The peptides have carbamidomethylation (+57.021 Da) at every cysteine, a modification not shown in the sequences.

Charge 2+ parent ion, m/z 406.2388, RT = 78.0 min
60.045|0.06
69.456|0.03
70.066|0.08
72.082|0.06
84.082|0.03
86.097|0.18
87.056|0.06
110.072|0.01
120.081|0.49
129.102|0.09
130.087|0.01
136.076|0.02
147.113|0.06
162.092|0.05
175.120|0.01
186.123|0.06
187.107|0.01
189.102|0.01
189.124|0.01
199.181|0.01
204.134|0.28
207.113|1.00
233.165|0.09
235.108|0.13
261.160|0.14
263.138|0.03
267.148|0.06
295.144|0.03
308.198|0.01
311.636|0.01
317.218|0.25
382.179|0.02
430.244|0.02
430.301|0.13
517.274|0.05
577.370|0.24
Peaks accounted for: 60.045 a1 | 84.082 imm(K-17) | 86.097 imm(L/I) | 120.081 imm(F) | 129.102 y1-18 | 130.087 y1-17 | 147.113 y1 | 186.123 y2-18 | 187.107 y2-17 | 204.134 y2 | 207.113 a2 | 233.165 internal FL-28 | 235.108 b2 | 261.160 internal FL | 267.148 internal FF-28 | 295.144 internal FF | 317.218 y3 | 382.179 b3 | 430.301 y4 | 577.370 y5
Plausible peptides:
#1 SFFLIGK, 99%
Calculated mass: 810.4640 Da; Mass error: -1.1 ppm; Cleavages seen: 5 of 6; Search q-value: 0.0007

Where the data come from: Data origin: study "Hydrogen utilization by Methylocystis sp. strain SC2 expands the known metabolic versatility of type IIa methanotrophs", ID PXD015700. Material from Methylocystis hydrogenophila was analysed. Experimental condition: strain: SC2; material: cells. Protease for the digest: trypsin. Analysis was carried out on Q Exactive.